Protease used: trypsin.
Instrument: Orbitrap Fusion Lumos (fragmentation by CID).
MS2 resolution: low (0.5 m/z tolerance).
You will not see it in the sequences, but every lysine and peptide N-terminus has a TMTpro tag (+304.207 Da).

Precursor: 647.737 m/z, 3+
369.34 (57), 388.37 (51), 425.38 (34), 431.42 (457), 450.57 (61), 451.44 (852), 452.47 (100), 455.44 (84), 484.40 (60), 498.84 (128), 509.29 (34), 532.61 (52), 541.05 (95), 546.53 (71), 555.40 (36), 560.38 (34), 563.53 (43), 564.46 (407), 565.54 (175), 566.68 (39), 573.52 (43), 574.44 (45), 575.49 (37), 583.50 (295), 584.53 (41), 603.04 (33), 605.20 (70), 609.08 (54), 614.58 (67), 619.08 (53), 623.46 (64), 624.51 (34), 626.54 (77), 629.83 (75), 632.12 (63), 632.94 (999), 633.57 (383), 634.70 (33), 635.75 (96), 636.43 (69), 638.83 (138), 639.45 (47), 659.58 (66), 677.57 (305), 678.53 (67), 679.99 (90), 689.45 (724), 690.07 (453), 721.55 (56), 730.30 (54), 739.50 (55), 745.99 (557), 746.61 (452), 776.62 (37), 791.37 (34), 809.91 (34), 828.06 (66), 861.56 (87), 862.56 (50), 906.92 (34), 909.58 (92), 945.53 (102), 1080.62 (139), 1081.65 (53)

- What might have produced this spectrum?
    TYAVGIQQVLLK [firm]

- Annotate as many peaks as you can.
  451.44 is y1; 564.46 is y2; 677.57 is y3; 776.62 is y4; 573.52 is y7 2+; 739.50 is b4; 909.58 is b6; 455.44 is b6 2+; 583.50 is b8 2+; 632.94 is b9 2+; 689.45 is b10 2+; 745.99 is b11 2+; 659.58 is y3-H2O; 721.55 is b4-H2O; 452.47 is y1 isotope; 565.54 is y2 isotope; 678.53 is y3 isotope

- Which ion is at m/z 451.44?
  For m/z 451.44, the assignment is y1: the last residue (K), charge 1+.

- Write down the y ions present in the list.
  y1, y2, y3, y4 and y7.